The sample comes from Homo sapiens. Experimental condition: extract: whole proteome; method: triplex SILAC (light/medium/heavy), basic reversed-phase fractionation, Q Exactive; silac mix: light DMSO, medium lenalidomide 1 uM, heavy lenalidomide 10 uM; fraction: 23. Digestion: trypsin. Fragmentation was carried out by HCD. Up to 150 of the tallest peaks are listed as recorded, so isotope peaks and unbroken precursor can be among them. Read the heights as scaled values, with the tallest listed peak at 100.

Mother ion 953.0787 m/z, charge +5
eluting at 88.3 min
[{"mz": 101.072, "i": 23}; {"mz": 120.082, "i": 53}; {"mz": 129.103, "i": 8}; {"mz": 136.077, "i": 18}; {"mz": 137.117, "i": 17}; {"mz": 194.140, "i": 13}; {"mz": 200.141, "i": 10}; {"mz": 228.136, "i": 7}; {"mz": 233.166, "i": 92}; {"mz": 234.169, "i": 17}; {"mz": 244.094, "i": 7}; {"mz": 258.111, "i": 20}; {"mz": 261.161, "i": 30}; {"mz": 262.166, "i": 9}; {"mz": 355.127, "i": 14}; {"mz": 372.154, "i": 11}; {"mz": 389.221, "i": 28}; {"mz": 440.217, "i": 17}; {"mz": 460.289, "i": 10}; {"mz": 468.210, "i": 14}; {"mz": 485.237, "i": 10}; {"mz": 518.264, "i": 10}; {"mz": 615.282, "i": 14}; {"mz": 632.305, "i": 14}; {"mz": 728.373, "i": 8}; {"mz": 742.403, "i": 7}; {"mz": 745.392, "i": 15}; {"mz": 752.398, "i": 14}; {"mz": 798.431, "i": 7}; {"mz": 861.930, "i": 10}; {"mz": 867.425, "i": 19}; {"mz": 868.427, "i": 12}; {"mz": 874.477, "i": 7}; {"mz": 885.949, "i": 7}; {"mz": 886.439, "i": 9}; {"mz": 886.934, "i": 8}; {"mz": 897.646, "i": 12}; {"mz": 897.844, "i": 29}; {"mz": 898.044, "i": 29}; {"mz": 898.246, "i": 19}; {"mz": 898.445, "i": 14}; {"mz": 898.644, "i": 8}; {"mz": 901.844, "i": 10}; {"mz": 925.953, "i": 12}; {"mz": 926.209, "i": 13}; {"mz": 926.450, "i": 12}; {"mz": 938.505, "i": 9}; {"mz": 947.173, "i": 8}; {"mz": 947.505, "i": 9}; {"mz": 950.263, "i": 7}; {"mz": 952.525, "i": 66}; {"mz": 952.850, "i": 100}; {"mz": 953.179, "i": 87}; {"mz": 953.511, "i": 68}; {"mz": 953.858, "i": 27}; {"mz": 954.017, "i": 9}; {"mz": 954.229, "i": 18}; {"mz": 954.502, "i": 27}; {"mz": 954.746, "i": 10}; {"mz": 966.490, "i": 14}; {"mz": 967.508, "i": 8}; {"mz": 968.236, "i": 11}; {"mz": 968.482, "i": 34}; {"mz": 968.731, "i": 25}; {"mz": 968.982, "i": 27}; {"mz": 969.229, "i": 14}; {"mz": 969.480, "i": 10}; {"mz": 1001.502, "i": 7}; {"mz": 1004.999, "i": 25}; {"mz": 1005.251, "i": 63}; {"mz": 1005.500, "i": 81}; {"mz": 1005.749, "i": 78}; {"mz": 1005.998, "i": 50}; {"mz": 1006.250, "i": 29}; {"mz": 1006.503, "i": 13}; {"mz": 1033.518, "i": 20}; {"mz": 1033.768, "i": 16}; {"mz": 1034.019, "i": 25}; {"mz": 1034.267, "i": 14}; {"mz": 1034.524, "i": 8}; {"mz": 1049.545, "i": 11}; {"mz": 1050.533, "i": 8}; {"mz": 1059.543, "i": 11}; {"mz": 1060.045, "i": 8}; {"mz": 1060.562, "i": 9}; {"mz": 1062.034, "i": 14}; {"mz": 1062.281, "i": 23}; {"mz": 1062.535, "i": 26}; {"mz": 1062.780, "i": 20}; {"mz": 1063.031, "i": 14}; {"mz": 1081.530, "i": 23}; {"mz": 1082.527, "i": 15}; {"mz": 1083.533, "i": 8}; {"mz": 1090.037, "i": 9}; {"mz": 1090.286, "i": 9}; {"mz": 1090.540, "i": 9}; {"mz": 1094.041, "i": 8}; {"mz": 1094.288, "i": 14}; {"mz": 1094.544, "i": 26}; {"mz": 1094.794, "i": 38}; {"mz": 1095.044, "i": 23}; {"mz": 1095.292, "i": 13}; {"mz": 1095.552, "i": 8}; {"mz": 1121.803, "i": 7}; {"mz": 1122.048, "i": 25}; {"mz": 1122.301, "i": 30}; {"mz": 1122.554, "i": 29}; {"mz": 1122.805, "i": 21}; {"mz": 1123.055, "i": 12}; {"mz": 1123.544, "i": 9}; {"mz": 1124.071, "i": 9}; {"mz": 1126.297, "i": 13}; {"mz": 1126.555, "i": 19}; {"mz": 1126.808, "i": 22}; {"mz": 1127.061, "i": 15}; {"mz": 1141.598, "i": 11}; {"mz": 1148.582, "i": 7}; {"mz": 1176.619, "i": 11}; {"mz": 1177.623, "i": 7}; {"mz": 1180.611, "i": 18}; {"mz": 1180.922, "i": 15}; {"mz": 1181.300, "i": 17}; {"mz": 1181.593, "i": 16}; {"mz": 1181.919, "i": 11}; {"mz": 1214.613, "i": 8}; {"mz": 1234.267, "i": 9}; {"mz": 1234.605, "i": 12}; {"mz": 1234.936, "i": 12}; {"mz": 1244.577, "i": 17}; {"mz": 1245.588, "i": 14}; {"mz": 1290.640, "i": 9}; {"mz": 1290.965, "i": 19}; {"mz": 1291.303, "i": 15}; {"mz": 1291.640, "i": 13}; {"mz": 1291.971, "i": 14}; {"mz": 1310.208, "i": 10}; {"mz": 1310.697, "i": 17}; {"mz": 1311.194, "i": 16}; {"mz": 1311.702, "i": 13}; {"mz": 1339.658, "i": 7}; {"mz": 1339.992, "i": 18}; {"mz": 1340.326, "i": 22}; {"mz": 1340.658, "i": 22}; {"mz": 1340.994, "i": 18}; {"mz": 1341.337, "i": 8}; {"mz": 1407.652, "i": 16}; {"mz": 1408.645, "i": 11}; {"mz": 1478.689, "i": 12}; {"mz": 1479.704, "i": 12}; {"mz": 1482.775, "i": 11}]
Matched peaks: 460.289 is y4, 752.398 is y6 +YE, 867.425 is y7 +D, 966.490 is y8 +V, 1081.530 is y9 +D, 1244.577 is y10 +Y, 1407.652 is y11 +Y, 1478.689 is y12 +A, 1059.543 is y18++, 1290.640 is y33+++, 1339.658 is y34+++ +F, 261.161 is b2 +FI, 389.221 is b3 +Q, 518.264 is b4 +E, 632.305 is b5 +N, 745.392 is b6 +I, 129.103 is y1-H2O, 200.141 is y2-H2O, 1050.533 is y18-H2O++, 615.282 is b5-NH3, 728.373 is b6-NH3, 233.166 is a2, 372.154 is QEN internal, 485.237 is IQEN internal, 101.072 is imm Q, 120.082 is imm F, 136.077 is imm Y, 234.169 is a2 isotope, 262.166 is b2 isotope, 868.427 is y7 isotope, 1060.045 is y18++ isotope, 1082.527 is y9 isotope, 1083.533 is y9 2nd isotope, 1245.588 is y10 isotope, 1290.965 is y33+++ isotope, 1291.303 is y33+++ 2nd isotope, 1291.640 is y33+++ 3rd isotope, 1339.992 is y34+++ isotope, 1340.326 is y34+++ 2nd isotope, 1340.658 is y34+++ 3rd isotope, 1408.645 is y11 isotope, 1479.704 is y12 isotope
Best hit: FIQENIFGIC[+57.0215]PHMTEDNKDLIQGKDLLIAYYDVDYEKNAK
Est. probability: 90%
Modified residues: carbamidomethylation on C10
Formula: C214H326N52O67S2
Calculated mass: 4760.3142 Da
Error: +9.0 ppm
Backbone bonds with an ion: 15 of 39
Source protein: Protein disulfide-isomerase A3 (PDIA3, P30101)
Organism: Homo sapiens
Residues the ladder does not order: F1-I2, G8-Q22, G23-I28, Y35-E36, K37-K40